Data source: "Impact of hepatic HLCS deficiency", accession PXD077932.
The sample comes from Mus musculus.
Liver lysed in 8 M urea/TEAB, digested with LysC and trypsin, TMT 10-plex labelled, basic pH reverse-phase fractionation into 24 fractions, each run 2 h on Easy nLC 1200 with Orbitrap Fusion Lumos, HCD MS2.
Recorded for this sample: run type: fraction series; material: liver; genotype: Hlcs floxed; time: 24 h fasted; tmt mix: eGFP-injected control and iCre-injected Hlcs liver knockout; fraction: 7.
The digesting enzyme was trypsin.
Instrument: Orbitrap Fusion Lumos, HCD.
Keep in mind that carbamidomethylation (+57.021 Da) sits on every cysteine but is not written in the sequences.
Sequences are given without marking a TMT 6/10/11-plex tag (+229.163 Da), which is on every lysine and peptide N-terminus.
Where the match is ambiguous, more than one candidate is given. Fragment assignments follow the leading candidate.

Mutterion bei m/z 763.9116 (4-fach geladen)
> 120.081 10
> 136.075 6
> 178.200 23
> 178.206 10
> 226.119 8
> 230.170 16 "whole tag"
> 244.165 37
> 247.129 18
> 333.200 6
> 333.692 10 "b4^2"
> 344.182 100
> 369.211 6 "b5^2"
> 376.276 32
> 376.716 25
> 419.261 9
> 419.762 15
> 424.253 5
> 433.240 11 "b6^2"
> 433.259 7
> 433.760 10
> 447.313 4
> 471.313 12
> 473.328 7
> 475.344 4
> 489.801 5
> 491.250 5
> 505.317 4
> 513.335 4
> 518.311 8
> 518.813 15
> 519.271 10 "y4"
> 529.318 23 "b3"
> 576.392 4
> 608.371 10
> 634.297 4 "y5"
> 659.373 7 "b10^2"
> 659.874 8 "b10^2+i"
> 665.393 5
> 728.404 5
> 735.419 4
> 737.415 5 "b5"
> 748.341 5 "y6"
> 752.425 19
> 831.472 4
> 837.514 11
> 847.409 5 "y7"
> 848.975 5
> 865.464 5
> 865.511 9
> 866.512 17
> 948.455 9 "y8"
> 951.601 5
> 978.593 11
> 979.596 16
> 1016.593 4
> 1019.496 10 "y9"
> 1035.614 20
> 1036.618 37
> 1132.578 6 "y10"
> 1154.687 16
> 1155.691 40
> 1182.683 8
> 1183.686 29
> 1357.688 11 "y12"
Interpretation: ALDHAQPLLEHLQPQLATVNDLACR
Conf.: very strong, 99%
Formula: C130[13C]4H219N38[15N]O40S | Calculated monoisotopic mass: 3051.6127 Da | Precursor mass error: +1.5 ppm | Explained intensity: 18% | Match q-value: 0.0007 | Protein: Perilipin-5 (Plin5, Q8BVZ1) | Peptide ends: one end was not made by the enzyme